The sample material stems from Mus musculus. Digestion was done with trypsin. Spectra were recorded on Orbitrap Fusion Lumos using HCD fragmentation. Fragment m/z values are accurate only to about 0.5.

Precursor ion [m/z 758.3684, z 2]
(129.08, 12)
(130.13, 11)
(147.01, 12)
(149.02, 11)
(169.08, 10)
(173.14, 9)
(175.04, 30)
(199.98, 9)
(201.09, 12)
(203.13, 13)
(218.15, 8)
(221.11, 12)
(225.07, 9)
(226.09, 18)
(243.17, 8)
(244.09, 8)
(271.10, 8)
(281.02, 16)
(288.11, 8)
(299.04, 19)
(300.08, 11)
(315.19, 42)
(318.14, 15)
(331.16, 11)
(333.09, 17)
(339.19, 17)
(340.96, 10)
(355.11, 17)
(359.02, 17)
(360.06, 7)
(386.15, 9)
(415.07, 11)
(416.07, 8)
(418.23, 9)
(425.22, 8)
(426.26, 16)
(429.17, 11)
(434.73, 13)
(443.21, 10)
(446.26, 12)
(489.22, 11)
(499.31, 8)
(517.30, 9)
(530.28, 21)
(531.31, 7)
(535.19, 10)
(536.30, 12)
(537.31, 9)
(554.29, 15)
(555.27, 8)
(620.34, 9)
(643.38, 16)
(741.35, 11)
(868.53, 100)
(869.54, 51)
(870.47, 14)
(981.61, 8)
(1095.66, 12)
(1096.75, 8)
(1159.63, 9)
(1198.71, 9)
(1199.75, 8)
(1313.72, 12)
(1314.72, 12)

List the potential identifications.
MADCGGLPQISQPAK
P(correct): 99%

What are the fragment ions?
129.08  y1-H2O
147.01  y1
175.04  a2
203.13  b2
218.15  y2
315.19  y3
318.14  b3
425.22  y4-H2O
426.26  y4-NH3
434.73  y8^2
443.21  y4
530.28  y5
531.31  y5 isotope
535.19  b6
643.38  y6
868.53  y8
869.54  y8 isotope
981.61  y9
1095.66  y11
1096.75  y11 isotope
1198.71  y12
1199.75  y12 isotope
1313.72  y13
1314.72  y13 isotope

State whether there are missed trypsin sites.
No.

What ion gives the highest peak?
You are looking at y8 at m/z 868.53, which corresponds to the last 8 residues (PQISQPAK), charge 1+.

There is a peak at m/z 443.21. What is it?
The peak at m/z 443.21 belongs to y4, i.e. the last 4 residues (QPAK), charge 1+.

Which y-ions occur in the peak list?
y1, y2, y3, y4, y5, y6, y8, y9, y11, y12 and y13.